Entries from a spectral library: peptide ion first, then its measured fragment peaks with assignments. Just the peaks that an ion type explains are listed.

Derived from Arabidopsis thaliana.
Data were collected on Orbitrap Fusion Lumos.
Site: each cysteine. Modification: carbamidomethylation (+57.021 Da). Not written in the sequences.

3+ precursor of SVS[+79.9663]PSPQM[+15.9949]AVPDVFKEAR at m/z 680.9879
120.0811 3 imm(F)
159.1132 20 a2
167.0819 4 int PS-H2O
175.1192 2 y1
185.0924 2 int PS
187.1081 11 b2
213.0874 5 int PD
226.1189 6 int PQ
246.1565 9 y2
256.1296 9 b3-H3PO4
265.0588 3 int S[+79.9663]P
312.1561 3 int VPD
325.6850 2 y5(2+)
353.1814 3 b4-H3PO4
354.1066 13 b3
373.1546 4 int PQM[+15.9949]
375.1983 3 y3
375.2202 5 y6(2+)
410.2039 3 int PSPQ
440.2148 4 b5-H3PO4
444.1919 4 int PQM[+15.9949]A
481.2600 39 y8(2+)
503.2945 5 y4
520.1812 3 b5-H2O
530.7943 3 y9(2+)
543.2603 7 int PQM[+15.9949]AV
563.2883 5 y15(3+)
566.3110 2 y10(2+)
628.2739 2 int PSPQM[+15.9949]A
639.8298 3 y11(2+)
648.3300 4 parent-H3PO4(3+)
648.6634 6 parent-H3PO4(3+) iso1
650.3638 10 y5
665.3265 4 b7-H3PO4
695.3515 2 y12-NH3(2+)
720.3878 7 y13-CH4SO(2+)
749.4321 11 y6
752.3866 28 y13(2+)
763.3024 2 b7
763.9024 2 y14-CH4SO(2+)
795.9026 7 y14(2+)
796.3931 5 y14(2+) iso1
812.3570 3 b8-H3PO4
812.4363 2 y15-CH4SO(2+)
812.9317 2 y15-CH4SO(2+) iso1
844.4291 15 y15(2+)
864.4606 5 y7
878.9401 7 y16-H3PO4(2+)
883.3993 14 b9-H3PO4
944.4911 2 y8-NH3
961.5122 100 y8
982.4714 5 b10-H3PO4
1060.5820 5 y9
1131.6196 4 y10
1278.6558 3 y11
Chance of being right: 98%

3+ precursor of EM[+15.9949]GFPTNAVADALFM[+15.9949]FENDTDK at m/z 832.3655
120.0810 100 imm(F)
129.1024 56 y1-H2O
147.1125 27 y1
173.0923 18 y3-H2O(2+)
242.1499 25 int AVA
258.1084 15 int ADA
286.1386 18 int VAD
316.0972 45 b3-H2O
384.1875 16 int PTNA
463.1616 17 b4-H2O
478.2164 16 y4
481.1733 21 b4
483.2553 15 int PTNAV
554.2936 14 int PTNAVA
581.7435 14 y9(2+)
582.2442 19 y9(2+) iso1
592.2551 30 y5
721.2991 35 y6
793.3168 24 b7
846.3441 25 b8-H2O
864.3550 63 b8
868.3674 74 y7
951.4112 36 y8-CH4SO
963.4229 13 b9
964.4279 14 b9 iso1
1015.3937 52 y8
1098.4667 40 y9-CH4SO
1149.4897 13 b11
1162.4711 78 y9
1211.5536 19 y10-CH4SO
1220.5188 24 b12
1275.5609 23 y10
1532.6552 22 y13
Chance of being right: 99%

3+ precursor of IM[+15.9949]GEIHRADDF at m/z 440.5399
110.0716 23 imm(H)
120.0811 100 imm(F)
166.0865 34 y1
197.1288 18 b2-CH4SO
261.1242 6 b2
281.1136 7 y2
334.1070 24 int M[+15.9949]GE
380.6725 17 y6(2+)
437.2154 14 y7(2+)
447.1911 7 b4
458.2002 10 int RADD
480.2335 9 int HRAD
530.2456 21 y9(2+)
571.7661 40 y10-CH4SO(2+)
603.7648 27 y10(2+)
623.2791 32 y5
760.3378 64 y6
873.4216 28 y7
1002.4626 7 y8
1059.4872 10 y9
Chance of being right: 99%

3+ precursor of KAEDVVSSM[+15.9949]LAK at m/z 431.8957
129.1026 45 y1-H2O
130.0866 9 y1-NH3
147.1132 18 y1
175.0717 3 int SS
185.1288 3 int LA
187.1080 5 int VS
200.1396 8 b2
218.1502 20 y2
235.0746 5 int SM[+15.9949]
245.0773 3 int ED
311.1710 5 b3-H2O
316.1140 9 int AED
322.1071 14 int SSM[+15.9949]
326.6715 3 y6(2+)
329.1822 17 b3
331.2345 11 y3
344.1455 7 int EDV
348.1587 3 int SM[+15.9949]L
414.2716 6 y4-CH4SO
415.1814 5 int AEDV
426.1982 15 b4-H2O
435.1918 7 int SSM[+15.9949]L
444.2091 44 b4
478.2704 8 y4
501.3043 10 y5-CH4SO
515.2838 20 a5
525.2679 13 b5-H2O
543.2782 100 b5
565.3022 19 y5
588.3361 67 y6-CH4SO
614.3547 3 a6
634.3267 4 y6-H2O
642.3464 8 b6
647.3387 3 parent(2+)
652.3346 83 y6
687.4031 7 y7-CH4SO
733.3894 8 y7-H2O
734.4022 3 y7-H2O iso1
751.4046 7 y7
Chance of being right: 99%